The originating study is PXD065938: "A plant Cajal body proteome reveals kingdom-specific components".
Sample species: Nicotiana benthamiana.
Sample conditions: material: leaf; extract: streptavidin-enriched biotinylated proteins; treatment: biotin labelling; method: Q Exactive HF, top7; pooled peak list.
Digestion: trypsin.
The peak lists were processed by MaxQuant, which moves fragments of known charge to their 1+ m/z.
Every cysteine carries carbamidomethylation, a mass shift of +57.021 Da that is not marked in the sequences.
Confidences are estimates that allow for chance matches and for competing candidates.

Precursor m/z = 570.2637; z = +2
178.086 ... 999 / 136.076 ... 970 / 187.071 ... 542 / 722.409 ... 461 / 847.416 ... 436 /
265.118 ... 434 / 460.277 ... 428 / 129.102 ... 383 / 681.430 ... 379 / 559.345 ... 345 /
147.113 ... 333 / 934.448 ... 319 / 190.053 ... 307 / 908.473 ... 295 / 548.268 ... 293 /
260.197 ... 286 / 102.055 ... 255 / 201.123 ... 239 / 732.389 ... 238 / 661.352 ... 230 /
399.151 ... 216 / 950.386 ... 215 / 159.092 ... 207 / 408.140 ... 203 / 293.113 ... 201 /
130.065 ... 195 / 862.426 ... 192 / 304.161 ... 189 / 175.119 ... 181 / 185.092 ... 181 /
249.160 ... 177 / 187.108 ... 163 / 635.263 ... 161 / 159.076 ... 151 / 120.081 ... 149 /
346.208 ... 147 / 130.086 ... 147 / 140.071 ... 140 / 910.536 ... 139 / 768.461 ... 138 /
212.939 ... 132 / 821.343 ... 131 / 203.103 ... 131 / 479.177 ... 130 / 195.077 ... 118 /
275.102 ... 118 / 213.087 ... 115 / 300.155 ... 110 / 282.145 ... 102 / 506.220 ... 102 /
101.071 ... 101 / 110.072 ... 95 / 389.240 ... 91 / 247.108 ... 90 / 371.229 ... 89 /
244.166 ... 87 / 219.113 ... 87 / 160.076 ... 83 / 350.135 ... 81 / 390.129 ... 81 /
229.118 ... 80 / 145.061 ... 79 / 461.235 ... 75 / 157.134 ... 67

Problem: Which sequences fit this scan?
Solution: [Acetyl]-YSDALSDAQK
Confidence: 85%
Next best: none

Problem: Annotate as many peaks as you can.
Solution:
imm(Q): 101.071
y1-H2O: 129.102
y1-NH3: 130.086
imm(Y): 136.076
y1: 147.113
a1: 178.086
a2: 265.118
b2-H2O: 275.102
b2: 293.113
int DAL: 300.155
y3: 346.208
b3-H2O: 390.129
b3: 408.140
y4: 461.235
b4: 479.177
y5: 548.268
y6: 661.352
y7: 732.389
y8: 847.416
y9: 934.448